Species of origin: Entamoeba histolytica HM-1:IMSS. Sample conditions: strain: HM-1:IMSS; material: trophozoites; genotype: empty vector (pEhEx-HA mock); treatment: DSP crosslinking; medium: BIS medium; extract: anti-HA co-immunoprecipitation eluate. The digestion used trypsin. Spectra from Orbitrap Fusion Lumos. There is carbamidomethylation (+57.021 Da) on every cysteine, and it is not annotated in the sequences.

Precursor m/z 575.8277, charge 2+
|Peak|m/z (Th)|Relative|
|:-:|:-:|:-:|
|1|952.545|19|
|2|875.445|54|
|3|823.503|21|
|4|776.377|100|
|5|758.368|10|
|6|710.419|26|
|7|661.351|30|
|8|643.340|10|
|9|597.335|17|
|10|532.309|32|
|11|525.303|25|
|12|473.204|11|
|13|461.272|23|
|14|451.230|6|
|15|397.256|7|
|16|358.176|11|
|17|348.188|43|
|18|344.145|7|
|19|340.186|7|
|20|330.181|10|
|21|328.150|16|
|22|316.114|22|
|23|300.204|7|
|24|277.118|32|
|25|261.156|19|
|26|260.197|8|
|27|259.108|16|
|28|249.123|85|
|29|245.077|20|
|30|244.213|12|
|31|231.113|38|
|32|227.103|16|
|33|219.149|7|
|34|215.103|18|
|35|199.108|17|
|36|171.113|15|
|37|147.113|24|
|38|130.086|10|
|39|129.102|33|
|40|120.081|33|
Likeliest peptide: TPEILAEHLK
Est. probability: 99%
Calculated monoisotopic mass: 1149.6394 Da
Share of listed intensity explained: 27%
Backbone bonds with an ion: 8 of 9
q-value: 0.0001
From protein: glutamine--tRNA ligase (EHI_062700, C4M1P6)
Residues: 221-230
Taxon: Entamoeba histolytica
Observed mass: 1149.641 Da
Order not shown by the fragments: A6-E7
Peak assignments: 129.102 is y1-H2O; 130.086 is y1-NH3; 147.113 is y1; 171.113 is a2; 199.108 is b2; 260.197 is y2; 328.150 is b3; 340.186 is int. PEI; 397.256 is y3; 451.230 is int. LAEH; 525.303 is y9++; 597.335 is y5; 710.419 is y6; 823.503 is y7; 952.545 is y8
Likely interfering peptide: EFVDEALSNK/2 at m/z 576.28, with 261.156 is y2; 277.118 is b2; 348.188 is y3; 461.272 is y4; 532.309 is y5; 661.351 is y6; 776.377 is y7; 875.445 is y8